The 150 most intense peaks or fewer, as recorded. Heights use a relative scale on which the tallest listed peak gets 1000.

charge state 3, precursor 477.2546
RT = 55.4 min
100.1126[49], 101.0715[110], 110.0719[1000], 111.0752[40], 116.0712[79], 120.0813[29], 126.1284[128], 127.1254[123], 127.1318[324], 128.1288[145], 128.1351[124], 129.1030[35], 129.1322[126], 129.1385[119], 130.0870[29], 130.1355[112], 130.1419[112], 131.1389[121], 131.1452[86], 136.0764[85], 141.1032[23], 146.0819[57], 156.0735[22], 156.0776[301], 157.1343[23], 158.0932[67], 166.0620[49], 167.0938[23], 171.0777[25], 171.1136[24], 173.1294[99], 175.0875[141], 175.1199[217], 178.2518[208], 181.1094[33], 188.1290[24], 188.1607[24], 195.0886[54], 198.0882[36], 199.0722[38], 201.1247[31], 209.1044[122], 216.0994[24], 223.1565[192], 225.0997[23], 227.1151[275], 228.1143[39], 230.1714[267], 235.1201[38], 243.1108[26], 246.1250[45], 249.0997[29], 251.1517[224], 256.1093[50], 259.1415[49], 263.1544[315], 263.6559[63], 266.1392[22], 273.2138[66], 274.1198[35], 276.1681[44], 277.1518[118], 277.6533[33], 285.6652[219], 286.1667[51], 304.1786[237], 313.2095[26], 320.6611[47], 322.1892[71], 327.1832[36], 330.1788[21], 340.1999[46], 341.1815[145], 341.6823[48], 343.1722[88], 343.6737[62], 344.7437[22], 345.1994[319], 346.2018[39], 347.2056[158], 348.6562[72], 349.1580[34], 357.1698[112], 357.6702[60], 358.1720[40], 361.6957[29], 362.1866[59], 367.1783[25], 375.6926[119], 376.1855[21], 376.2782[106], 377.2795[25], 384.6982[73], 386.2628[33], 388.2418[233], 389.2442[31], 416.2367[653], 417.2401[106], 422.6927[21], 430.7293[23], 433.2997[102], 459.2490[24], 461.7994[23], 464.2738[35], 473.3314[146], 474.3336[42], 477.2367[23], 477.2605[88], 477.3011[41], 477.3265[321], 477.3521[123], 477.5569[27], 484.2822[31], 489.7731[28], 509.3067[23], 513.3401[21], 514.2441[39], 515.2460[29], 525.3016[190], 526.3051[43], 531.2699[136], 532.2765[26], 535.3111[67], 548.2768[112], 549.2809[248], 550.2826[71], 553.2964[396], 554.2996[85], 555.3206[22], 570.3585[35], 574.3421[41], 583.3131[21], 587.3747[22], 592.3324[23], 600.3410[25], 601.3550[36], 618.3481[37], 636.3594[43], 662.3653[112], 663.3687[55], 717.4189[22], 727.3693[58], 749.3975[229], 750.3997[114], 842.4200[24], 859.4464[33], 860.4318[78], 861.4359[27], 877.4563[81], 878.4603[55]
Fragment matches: 101.0715 -> Q immonium, 110.0719 -> H immonium, 111.0752 -> H immonium isotope, 126.1284 -> tag reporter, 127.1254 -> tag reporter, 127.1318 -> tag reporter, 128.1288 -> tag reporter, 128.1351 -> tag reporter, 129.1322 -> tag reporter, 129.1385 -> tag reporter, 130.1355 -> tag reporter, 130.1419 -> tag reporter, 131.1389 -> tag reporter, 131.1452 -> tag reporter, 158.0932 -> y1-NH3, 173.1294 -> int SL-CO, 175.1199 -> y1, 181.1094 -> int AH-CO, 198.0882 -> int QS-H2O, 201.1247 -> int SL, 209.1044 -> int AH, 216.0994 -> int QS, 230.1714 -> cleaved tag, 246.1250 -> int W(ox)A-CO, 259.1415 -> y2-NH3, 266.1392 -> y4-H2O^2+, 274.1198 -> int W(ox)A, 276.1681 -> y2, 277.1518 -> b3^2+, 277.6533 -> b3^2+ isotope, 330.1788 -> y3-NH3, 341.1815 -> b4^2+, 341.6823 -> b4^2+ isotope, 345.1994 -> b1, 346.2018 -> b1 isotope, 347.2056 -> y3, 375.6926 -> b5-H2O^2+, 376.1855 -> b5-NH3^2+, 384.6982 -> b5^2+, 388.2418 -> a2, 389.2442 -> a2 isotope, 416.2367 -> b2, 417.2401 -> b2 isotope, 525.3016 -> a3, 526.3051 -> a3 isotope, 531.2699 -> y4-H2O, 532.2765 -> y4-H2O isotope, 549.2809 -> y4, 550.2826 -> y4 isotope, 553.2964 -> b3, 554.2996 -> b3 isotope, 662.3653 -> y5, 663.3687 -> y5 isotope, 749.3975 -> y6, 750.3997 -> y6 isotope, 859.4464 -> y7-H2O, 860.4318 -> y7-NH3, 861.4359 -> y7-NH3 isotope, 877.4563 -> y7, 878.4603 -> y7 isotope
Putative IDs:
1. (tmt)-DAHQSLW(ox)ATR: 0.90
Mass error: +7.5 ppm | Explained intensity: 57% | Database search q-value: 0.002 | Source protein: Acetyl-CoA carboxylase, biotin carboxyl carrier protein (Dhaf_3508, B8FQ65) | Taxon: Desulfitobacterium hafniense

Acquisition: Organism: Desulfitobacterium hafniense DCB-2. Sample conditions: strain: DCB-2; material: cells; extract: OFF-Gel peptide fraction; fraction: 10. Protease used: trypsin. Recorded with HCD fragmentation (instrument: Orbitrap Fusion Lumos).